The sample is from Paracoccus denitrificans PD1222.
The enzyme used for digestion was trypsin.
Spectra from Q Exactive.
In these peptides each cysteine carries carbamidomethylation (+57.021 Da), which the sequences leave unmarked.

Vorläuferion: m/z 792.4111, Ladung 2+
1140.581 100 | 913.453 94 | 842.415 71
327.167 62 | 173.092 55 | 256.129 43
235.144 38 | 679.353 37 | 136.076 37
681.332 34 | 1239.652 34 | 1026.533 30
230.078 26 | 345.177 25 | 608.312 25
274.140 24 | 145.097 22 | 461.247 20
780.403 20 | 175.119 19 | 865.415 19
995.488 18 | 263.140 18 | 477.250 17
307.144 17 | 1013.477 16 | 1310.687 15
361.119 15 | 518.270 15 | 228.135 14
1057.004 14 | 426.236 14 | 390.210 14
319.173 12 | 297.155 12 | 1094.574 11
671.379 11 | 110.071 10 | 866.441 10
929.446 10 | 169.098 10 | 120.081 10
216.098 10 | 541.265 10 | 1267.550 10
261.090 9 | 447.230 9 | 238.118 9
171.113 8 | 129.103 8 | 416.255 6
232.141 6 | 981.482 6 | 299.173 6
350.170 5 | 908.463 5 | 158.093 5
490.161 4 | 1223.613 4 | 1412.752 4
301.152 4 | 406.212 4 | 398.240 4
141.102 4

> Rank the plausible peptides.
  TATAVNLAYAFAASGR: 99%

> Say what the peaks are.
175.119 is y1, 232.141 is y2, 319.173 is y3, 390.210 is y4, 461.247 is y5, 608.312 is y6, 679.353 is y7, 842.415 is y8, 913.453 is y9, 1026.533 is y10, 1140.581 is y11, 1239.652 is y12, 1310.687 is y13, 173.092 is b2, 274.140 is b3, 345.177 is b4, 671.379 is b7, 158.093 is y1-NH3, 256.129 is b3-H2O, 327.167 is b4-H2O, 426.236 is b5-H2O, 541.265 is b6-NH3, 145.097 is a2, 171.113 is int. AV, 216.098 is int. ASG, 228.135 is int. NL, 299.173 is int. NLA, 398.240 is int. AVNL, 120.081 is imm F, 136.076 is imm Y

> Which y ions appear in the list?
y1, y2, y3, y4, y5, y6, y7, y8, y9, y10, y11, y12 and y13.